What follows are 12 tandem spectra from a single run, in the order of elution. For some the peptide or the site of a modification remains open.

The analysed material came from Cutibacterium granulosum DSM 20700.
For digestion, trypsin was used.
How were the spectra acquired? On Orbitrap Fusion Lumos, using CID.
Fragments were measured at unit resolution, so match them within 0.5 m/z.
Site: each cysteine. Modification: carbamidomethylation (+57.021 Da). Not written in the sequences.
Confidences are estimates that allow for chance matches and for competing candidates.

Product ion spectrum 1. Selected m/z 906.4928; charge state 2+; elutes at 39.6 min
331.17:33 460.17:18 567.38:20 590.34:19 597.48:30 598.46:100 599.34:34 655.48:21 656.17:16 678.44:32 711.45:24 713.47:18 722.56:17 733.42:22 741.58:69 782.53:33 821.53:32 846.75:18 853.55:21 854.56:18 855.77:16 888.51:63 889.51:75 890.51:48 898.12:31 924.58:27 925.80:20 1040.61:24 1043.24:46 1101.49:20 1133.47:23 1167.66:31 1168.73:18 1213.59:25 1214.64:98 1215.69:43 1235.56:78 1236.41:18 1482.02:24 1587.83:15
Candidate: VACPTDKDAAALPAIVAK selected as M+1 (90%)
Share of listed intensity explained: 26%
Fragment annotation:
331.17 33 b_3
460.17 18 none
567.38 20 none
590.34 19 none
597.48 30 none
598.46 100 y_6
599.34 34 y_6 13C
655.48 21 none
656.17 16 none
678.44 32 none
711.45 24 y_7
713.47 18 none
722.56 17 none
733.42 22 none
741.58 69 none
782.53 33 y_8
821.53 32 none
846.75 18 none
853.55 21 y_9
854.56 18 none
855.77 16 none
888.51 63 none
889.51 75 none
890.51 48 none
898.12 31 none
924.58 27 y_10
925.80 20 none
1040.61 24 none
1043.24 46 none
1101.49 20 none
1133.47 23 none
1167.66 31 y_12
1168.73 18 y_12 13C
1213.59 25 b_12
1214.64 98 none
1215.69 43 none
1235.56 78 none
1236.41 18 none
1482.02 24 none
1587.83 15 none

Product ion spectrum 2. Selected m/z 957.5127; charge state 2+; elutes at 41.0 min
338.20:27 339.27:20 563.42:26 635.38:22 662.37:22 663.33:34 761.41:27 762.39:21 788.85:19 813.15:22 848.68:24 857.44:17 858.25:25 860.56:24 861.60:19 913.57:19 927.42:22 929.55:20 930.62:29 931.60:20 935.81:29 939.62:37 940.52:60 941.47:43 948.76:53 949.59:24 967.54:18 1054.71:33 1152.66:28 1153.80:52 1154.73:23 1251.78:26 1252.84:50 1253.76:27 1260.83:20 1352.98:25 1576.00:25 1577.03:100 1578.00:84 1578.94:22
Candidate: AEHPGAVVVSYVN[Deamidated]TTAAVK (80%)
Fragment annotation:
338.20 27 b_3
339.27 20 none
563.42 26 b_6
635.38 22 none
662.37 22 b_7
663.33 34 none
761.41 27 b_8
762.39 21 none
788.85 19 none
813.15 22 none
848.68 24 y_17-H2O 2+
857.44 17 none
858.25 25 none
860.56 24 b_9
861.60 19 none
913.57 19 none
927.42 22 none
929.55 20 b_10-H2O
930.62 29 none
931.60 20 none
935.81 29 none
939.62 37 none
940.52 60 none
941.47 43 none
948.76 53 precursor-H2O 2+
949.59 24 none
967.54 18 y_9
1054.71 33 y_10
1152.66 28 none
1153.80 52 y_11
1154.73 23 y_11 13C
1251.78 26 none
1252.84 50 y_12
1253.76 27 y_12 13C
1260.83 20 none
1352.98 25 none
1576.00 25 none
1577.03 100 y_16
1578.00 84 y_16 13C
1578.94 22 none

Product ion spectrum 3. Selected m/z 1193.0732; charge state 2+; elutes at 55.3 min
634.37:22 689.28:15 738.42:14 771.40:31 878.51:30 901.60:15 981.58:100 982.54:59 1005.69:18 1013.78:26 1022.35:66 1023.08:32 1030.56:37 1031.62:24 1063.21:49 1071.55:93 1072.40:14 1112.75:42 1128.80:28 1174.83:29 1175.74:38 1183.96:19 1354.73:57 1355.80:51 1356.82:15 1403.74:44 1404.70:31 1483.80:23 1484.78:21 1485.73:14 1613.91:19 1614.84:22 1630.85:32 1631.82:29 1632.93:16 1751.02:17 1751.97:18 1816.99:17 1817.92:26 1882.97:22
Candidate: KNVPEWFEGGQMPLHMQMPK selected as M+1 (80%); or KNVPEWFEGGQ[Deamidated]MPLHMQMPK (15%); or KN[Deamidated]VPEWFEGGQMPLHMQMPK (5%)
The extra dalton could be deamidation or an isotope peak.
Fragment annotation (top candidate):
634.37 22 y_5
689.28 15 none
738.42 14 none
771.40 31 y_6
878.51 30 none
901.60 15 b_7
981.58 100 y_8
982.54 59 y_8 13C
1005.69 18 b_17 2+
1013.78 26 none
1022.35 66 y_17 2+
1023.08 32 none
1030.56 37 b_8
1031.62 24 b_8 13C
1063.21 49 none
1071.55 93 y_18 2+
1072.40 14 none
1112.75 42 y_9
1128.80 28 y_19 2+
1174.83 29 none
1175.74 38 none
1183.96 19 precursor-H2O 2+
1354.73 57 y_12
1355.80 51 y_12 13C
1356.82 15 none
1403.74 44 b_12
1404.70 31 b_12 13C
1483.80 23 y_13
1484.78 21 y_13 13C
1485.73 14 none
1613.91 19 b_14
1614.84 22 b_14 13C
1630.85 32 y_14
1631.82 29 y_14 13C
1632.93 16 none
1751.02 17 b_15
1751.97 18 b_15 13C
1816.99 17 y_15
1817.92 26 none
1882.97 22 none

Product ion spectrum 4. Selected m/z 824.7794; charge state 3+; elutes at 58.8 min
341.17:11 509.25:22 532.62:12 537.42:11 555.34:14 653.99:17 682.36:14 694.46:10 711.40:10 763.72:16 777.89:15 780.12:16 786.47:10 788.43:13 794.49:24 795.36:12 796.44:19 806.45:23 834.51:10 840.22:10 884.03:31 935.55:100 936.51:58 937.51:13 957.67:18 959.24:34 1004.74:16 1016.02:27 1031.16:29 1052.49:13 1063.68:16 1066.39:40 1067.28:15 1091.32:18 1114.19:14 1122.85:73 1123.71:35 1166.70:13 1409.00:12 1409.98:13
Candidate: VKLTITM[Oxidation]TFDELKPTLDQAYK selected as M+1 (90%)
Share of listed intensity explained: 50%
Fragment annotation:
341.17 11 b_3
509.25 22 y_4
532.62 12 y_9 2+
537.42 11 b_5-H2O
555.34 14 b_5
653.99 17 none
682.36 14 none
694.46 10 none
711.40 10 none
763.72 16 none
777.89 15 none
780.12 16 none
786.47 10 b_7-NH3
788.43 13 none
794.49 24 none
795.36 12 none
796.44 19 none
806.45 23 none
834.51 10 none
840.22 10 none
884.03 31 none
935.55 100 y_8
936.51 58 y_8 13C
937.51 13 none
957.67 18 none
959.24 34 y_16 2+
1004.74 16 none
1016.02 27 none
1031.16 29 none
1052.49 13 none
1063.68 16 y_9
1066.39 40 y_18 2+
1067.28 15 none
1091.32 18 none
1114.19 14 none
1122.85 73 y_19 2+
1123.71 35 none
1166.70 13 b_10
1409.00 12 b_12
1409.98 13 b_12 13C

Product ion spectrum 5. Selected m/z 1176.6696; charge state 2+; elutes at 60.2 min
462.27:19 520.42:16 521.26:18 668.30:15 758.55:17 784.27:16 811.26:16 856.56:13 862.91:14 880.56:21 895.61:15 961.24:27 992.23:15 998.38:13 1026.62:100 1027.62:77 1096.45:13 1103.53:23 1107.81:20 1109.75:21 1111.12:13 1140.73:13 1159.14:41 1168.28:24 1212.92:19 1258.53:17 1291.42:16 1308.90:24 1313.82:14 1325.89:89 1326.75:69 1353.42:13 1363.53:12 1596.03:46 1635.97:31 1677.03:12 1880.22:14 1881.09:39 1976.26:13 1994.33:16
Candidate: KSAALAN[Deamidated]KELGELPGDVADLIVK (50%); or KSAALANKELGELPGDVADLIVK selected as M+1 (10%)
The extra dalton could be deamidation or an isotope peak.
Fragment annotation (top candidate):
462.27 19 none
520.42 16 none
521.26 18 none
668.30 15 none
758.55 17 none
784.27 16 none
811.26 16 none
856.56 13 none
862.91 14 none
880.56 21 none
895.61 15 none
961.24 27 none
992.23 15 none
998.38 13 y_19 2+
1026.62 100 y_10
1027.62 77 none
1096.45 13 none
1103.53 23 none
1107.81 20 none
1109.75 21 none
1111.12 13 none
1140.73 13 none
1159.14 41 none
1168.28 24 none
1212.92 19 none
1258.53 17 none
1291.42 16 none
1308.90 24 b_13-H2O or y_13-NH3
1313.82 14 none
1325.89 89 y_13
1326.75 69 none
1353.42 13 none
1363.53 12 none
1596.03 46 b_16
1635.97 31 none
1677.03 12 b_17-H2O
1880.22 14 none
1881.09 39 b_19
1976.26 13 b_20-H2O
1994.33 16 b_20

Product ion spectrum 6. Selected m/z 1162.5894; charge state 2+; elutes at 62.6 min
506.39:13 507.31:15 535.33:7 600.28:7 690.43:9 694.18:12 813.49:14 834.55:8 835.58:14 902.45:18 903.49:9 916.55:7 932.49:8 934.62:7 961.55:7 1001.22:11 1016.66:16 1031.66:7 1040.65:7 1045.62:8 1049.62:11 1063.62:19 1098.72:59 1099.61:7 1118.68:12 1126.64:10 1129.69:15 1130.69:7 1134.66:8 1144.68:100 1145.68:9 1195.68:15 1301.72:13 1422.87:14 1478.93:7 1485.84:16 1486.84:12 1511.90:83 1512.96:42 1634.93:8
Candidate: MLGYYGKPIGDLNPDIVEMAK (90%)
Share of listed intensity explained: 45% | Specificity: one end was not made by the enzyme
Fragment annotation:
506.39 13 none
507.31 15 none
535.33 7 none
600.28 7 a_5
690.43 9 y_6
694.18 12 none
813.49 14 b_7
834.55 8 none
835.58 14 none
902.45 18 y_8
903.49 9 y_8 13C
916.55 7 none
932.49 8 none
934.62 7 none
961.55 7 none
1001.22 11 none
1016.66 16 y_9
1031.66 7 y_19-H2O 2+
1040.65 7 y_19 2+
1045.62 8 none
1049.62 11 none
1063.62 19 b_10-NH3
1098.72 59 none
1099.61 7 none
1118.68 12 none
1126.64 10 none
1129.69 15 y_10
1130.69 7 y_10 13C
1134.66 8 none
1144.68 100 none
1145.68 9 none
1195.68 15 b_11
1301.72 13 y_12
1422.87 14 b_13
1478.93 7 none
1485.84 16 none
1486.84 12 none
1511.90 83 y_14
1512.96 42 y_14 13C
1634.93 8 b_15

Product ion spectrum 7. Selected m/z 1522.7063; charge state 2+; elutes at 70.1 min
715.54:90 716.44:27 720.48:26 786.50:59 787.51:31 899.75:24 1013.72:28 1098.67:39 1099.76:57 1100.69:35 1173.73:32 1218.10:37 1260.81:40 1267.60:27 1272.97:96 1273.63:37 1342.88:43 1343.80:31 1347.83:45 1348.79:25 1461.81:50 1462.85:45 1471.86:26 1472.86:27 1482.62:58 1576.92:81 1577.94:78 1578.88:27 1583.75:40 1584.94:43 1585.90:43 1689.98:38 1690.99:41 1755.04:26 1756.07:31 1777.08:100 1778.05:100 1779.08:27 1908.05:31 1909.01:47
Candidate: INASNPCSEYMSLDNSSCNLASLNLLR selected as M+1 (95%)
Share of listed intensity explained: 61%
Fragment annotation:
715.54 90 y_6
716.44 27 y_6 13C
720.48 26 none
786.50 59 y_7
787.51 31 y_7 13C
899.75 24 y_8
1013.72 28 y_9
1098.67 39 none
1099.76 57 none
1100.69 35 none
1173.73 32 y_10
1218.10 37 none
1260.81 40 y_11
1267.60 27 b_11
1272.97 96 y_22 2+
1273.63 37 none
1342.88 43 none
1343.80 31 none
1347.83 45 y_12
1348.79 25 y_12 13C
1461.81 50 y_13
1462.85 45 y_13 13C
1471.86 26 none
1472.86 27 none
1482.62 58 none
1576.92 81 y_14
1577.94 78 y_14 13C
1578.88 27 none
1583.75 40 none
1584.94 43 none
1585.90 43 none
1689.98 38 y_15
1690.99 41 y_15 13C
1755.04 26 none
1756.07 31 none
1777.08 100 y_16
1778.05 100 y_16 13C
1779.08 27 none
1908.05 31 y_17
1909.01 47 none

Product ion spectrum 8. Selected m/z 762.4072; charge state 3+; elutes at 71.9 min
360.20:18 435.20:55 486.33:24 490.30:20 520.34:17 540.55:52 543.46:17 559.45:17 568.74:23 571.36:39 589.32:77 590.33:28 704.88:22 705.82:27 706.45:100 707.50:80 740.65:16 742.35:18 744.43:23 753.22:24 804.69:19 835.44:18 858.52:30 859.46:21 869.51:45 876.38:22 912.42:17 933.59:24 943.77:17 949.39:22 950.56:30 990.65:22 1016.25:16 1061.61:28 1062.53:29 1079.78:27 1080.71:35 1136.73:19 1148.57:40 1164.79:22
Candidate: AGM[Oxidation]TLVSTVGGASGPLYGTLFLR selected as M+1 (99%)
Share of listed intensity explained: 58%
Fragment annotation:
360.20 18 none
435.20 55 y_3
486.33 24 none
490.30 20 b_5
520.34 17 none
540.55 52 y_9 2+
543.46 17 none
559.45 17 none
568.74 23 none
571.36 39 b_6-H2O
589.32 77 b_6
590.33 28 b_6 13C
704.88 22 y_14 2+
705.82 27 none
706.45 100 y_6
707.50 80 none
740.65 16 none
742.35 18 none
744.43 23 none
753.22 24 none
804.69 19 none
835.44 18 none
858.52 30 b_9-H2O
859.46 21 b_9-H2O 13C
869.51 45 y_7
876.38 22 b_9
912.42 17 none
933.59 24 b_10
943.77 17 none
949.39 22 none
950.56 30 none
990.65 22 b_11
1016.25 16 none
1061.61 28 b_12 or y_9-H2O
1062.53 29 y_9-NH3
1079.78 27 y_9
1080.71 35 none
1136.73 19 y_10
1148.57 40 b_13
1164.79 22 none

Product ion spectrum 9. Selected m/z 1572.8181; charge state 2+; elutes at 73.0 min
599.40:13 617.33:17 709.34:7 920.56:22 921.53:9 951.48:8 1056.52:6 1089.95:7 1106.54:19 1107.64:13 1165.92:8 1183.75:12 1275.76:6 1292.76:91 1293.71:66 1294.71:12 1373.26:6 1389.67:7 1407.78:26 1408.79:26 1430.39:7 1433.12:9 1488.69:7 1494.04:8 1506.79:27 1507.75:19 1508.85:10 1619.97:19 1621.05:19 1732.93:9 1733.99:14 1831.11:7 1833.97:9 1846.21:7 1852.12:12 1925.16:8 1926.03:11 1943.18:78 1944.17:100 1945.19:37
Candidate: VADEVGSSIELTPLLLVDGESVTSDKDGLGK selected as M+1 (90%)
Share of listed intensity explained: 79%
Fragment annotation:
599.40 13 y_6-H2O
617.33 17 y_6
709.34 7 none
920.56 22 y_9
921.53 9 y_9 13C
951.48 8 none
1056.52 6 none
1089.95 7 none
1106.54 19 y_11
1107.64 13 y_11 13C
1165.92 8 none
1183.75 12 b_12-H2O
1275.76 6 y_13-NH3
1292.76 91 y_13
1293.71 66 y_13 13C
1294.71 12 none
1373.26 6 none
1389.67 7 y_14-H2O
1407.78 26 y_14
1408.79 26 y_14 13C
1430.39 7 none
1433.12 9 none
1488.69 7 y_15-H2O
1494.04 8 none
1506.79 27 y_15
1507.75 19 y_15 13C
1508.85 10 none
1619.97 19 y_16 or b_16-H2O
1621.05 19 none
1732.93 9 y_17
1733.99 14 none
1831.11 7 none
1833.97 9 b_18-H2O
1846.21 7 y_18
1852.12 12 b_18
1925.16 8 y_19-H2O
1926.03 11 y_19-NH3
1943.18 78 y_19
1944.17 100 y_19 13C
1945.19 37 none

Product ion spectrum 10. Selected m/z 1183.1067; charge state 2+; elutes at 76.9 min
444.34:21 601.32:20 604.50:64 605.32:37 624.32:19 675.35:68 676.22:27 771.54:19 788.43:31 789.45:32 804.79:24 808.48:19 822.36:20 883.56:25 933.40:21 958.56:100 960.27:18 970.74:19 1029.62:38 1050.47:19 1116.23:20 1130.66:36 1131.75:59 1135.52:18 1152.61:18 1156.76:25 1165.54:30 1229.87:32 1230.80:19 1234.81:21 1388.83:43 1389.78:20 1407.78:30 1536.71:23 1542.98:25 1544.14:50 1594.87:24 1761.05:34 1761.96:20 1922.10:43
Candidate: AWTYGSGVAELVTAGLLACPATR selected as M+1 (90%)
Share of listed intensity explained: 55%
Fragment annotation:
444.34 21 y_4
601.32 20 none
604.50 64 y_5
605.32 37 none
624.32 19 none
675.35 68 y_6
676.22 27 y_6 13C
771.54 19 y_7-NH3
788.43 31 y_7
789.45 32 none
804.79 24 none
808.48 19 none
822.36 20 b_8
883.56 25 y_8-H2O
933.40 21 none
958.56 100 y_9
960.27 18 none
970.74 19 none
1029.62 38 y_10
1050.47 19 none
1116.23 20 none
1130.66 36 y_11
1131.75 59 none
1135.52 18 b_11
1152.61 18 none
1156.76 25 none
1165.54 30 none
1229.87 32 y_12
1230.80 19 y_12 13C
1234.81 21 b_12
1388.83 43 b_14-H2O
1389.78 20 b_14-H2O 13C
1407.78 30 none
1536.71 23 none
1542.98 25 y_15
1544.14 50 none
1594.87 24 none
1761.05 34 b_18
1761.96 20 b_18 13C
1922.10 43 none

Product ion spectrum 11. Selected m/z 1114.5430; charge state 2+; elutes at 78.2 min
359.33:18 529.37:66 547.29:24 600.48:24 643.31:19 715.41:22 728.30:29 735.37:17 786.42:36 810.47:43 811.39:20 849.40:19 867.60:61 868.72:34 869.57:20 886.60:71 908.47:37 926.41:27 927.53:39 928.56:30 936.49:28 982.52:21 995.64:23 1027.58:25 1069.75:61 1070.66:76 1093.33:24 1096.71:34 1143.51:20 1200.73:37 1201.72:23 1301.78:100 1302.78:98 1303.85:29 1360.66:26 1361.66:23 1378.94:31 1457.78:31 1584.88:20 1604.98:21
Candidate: STFGDDFGVTMSDGPLAGLLAR selected as M+1 (99%)
Share of listed intensity explained: 62%
Fragment annotation:
359.33 18 y_3
529.37 66 y_5
547.29 24 none
600.48 24 y_6
643.31 19 none
715.41 22 none
728.30 29 none
735.37 17 none
786.42 36 none
810.47 43 y_8
811.39 20 y_8 13C
849.40 19 none
867.60 61 y_9
868.72 34 y_9 13C
869.57 20 none
886.60 71 none
908.47 37 b_9-H2O
926.41 27 b_9
927.53 39 none
928.56 30 none
936.49 28 none
982.52 21 y_10
995.64 23 none
1027.58 25 b_10
1069.75 61 y_11
1070.66 76 y_21 2+
1093.33 24 none
1096.71 34 none
1143.51 20 none
1200.73 37 y_12
1201.72 23 y_12 13C
1301.78 100 y_13
1302.78 98 y_13 13C
1303.85 29 none
1360.66 26 b_13
1361.66 23 b_13 13C
1378.94 31 none
1457.78 31 y_15
1584.88 20 none
1604.98 21 y_16

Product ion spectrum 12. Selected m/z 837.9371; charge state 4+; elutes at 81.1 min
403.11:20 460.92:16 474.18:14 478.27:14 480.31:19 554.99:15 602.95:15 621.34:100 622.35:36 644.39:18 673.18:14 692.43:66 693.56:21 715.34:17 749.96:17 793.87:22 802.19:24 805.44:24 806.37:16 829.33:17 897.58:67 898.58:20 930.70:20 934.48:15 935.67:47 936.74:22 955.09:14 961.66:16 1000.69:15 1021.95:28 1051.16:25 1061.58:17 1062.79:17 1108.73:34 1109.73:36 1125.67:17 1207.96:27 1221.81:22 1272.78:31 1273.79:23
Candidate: VADGAHVVVLFIQEWEADAVHGAQIAFEIGR selected as M+1 (85%); or VADGAHVVVLFIQEWEADAVHGAQ[Deamidated]IAFEIGR (5%)
The extra dalton could be deamidation or an isotope peak.
Share of listed intensity explained: 52%
Fragment annotation (top candidate):
403.11 20 none
460.92 16 none
474.18 14 y_4
478.27 14 none
480.31 19 none
554.99 15 b_11 2+
602.95 15 none
621.34 100 y_5
622.35 36 y_5 13C
644.39 18 none
673.18 14 none
692.43 66 y_6
693.56 21 y_6 13C
715.34 17 none
749.96 17 none
793.87 22 none
802.19 24 none
805.44 24 y_7
806.37 16 none
829.33 17 none
897.58 67 b_16 2+
898.58 20 none
930.70 20 none
934.48 15 none
935.67 47 y_17 2+
936.74 22 none
955.09 14 none
961.66 16 b_10
1000.69 15 none
1021.95 28 y_28 3+
1051.16 25 none
1061.58 17 y_10
1062.79 17 none
1108.73 34 b_11
1109.73 36 none
1125.67 17 none
1207.96 27 b_23 2+
1221.81 22 b_12
1272.78 31 none
1273.79 23 none